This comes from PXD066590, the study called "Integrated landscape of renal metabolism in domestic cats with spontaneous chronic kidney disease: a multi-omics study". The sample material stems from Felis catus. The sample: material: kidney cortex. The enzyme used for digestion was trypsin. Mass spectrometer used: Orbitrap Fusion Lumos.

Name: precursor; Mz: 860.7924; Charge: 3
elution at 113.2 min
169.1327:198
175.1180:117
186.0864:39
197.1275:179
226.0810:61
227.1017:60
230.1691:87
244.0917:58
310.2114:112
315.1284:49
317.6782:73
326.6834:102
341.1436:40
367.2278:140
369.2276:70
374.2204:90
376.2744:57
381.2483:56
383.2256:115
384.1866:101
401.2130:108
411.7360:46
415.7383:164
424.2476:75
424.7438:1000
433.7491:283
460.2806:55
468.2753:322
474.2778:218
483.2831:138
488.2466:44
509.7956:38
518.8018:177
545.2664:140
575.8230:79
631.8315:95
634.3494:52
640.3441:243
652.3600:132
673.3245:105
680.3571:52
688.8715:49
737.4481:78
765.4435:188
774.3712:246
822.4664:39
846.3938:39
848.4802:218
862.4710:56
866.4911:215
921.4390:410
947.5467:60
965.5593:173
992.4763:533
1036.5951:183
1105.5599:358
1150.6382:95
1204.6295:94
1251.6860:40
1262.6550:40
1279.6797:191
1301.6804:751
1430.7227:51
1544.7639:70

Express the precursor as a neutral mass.
Using (m/z − 1.00728) × 3, the mass is 2579.355 Da.

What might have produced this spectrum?
(tmt)-HTPSLTVANEPVLAFTQGSPER
Est. probability: 0.99

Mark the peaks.
internal PV-CO 169.1327, y1 175.1180, internal AN 186.0864, internal PV 197.1275, internal NE-H2O 226.0810, internal EP 227.1017, cleaved tag 230.1691, internal NE 244.0917, internal PVL 310.2114, internal ANE 315.1284, b4-H2O 2+ 317.6782, b4 2+ 326.6834, internal NEP 341.1436, b1 367.2278, b5-H2O 2+ 374.2204, internal PVLA 381.2483, b5 2+ 383.2256, y3-NH3 384.1866, y3 401.2130, b6-H2O 2+ 424.7438, b6 2+ 433.7491, b2 468.2753, b7-H2O 2+ 474.2778, b7 2+ 483.2831, y4 488.2466, b8-H2O 2+ 509.7956, b8 2+ 518.8018, y5 545.2664, b9 2+ 575.8230, b10-NH3 2+ 631.8315, b4-H2O 634.3494, b10 2+ 640.3441, b4 652.3600, y6 673.3245, b11-NH3 2+ 680.3571, b11 2+ 688.8715, a5 737.4481, b5 765.4435, y7 774.3712, b6-H2O 848.4802, b6 866.4911, y8 921.4390, b7-H2O 947.5467, b7 965.5593, y9 992.4763, b8 1036.5951, y10 1105.5599, b9 1150.6382, y11 1204.6295, a10 1251.6860, b10-NH3 1262.6550, b10 1279.6797, y12 1301.6804, y13 1430.7227, y14 1544.7639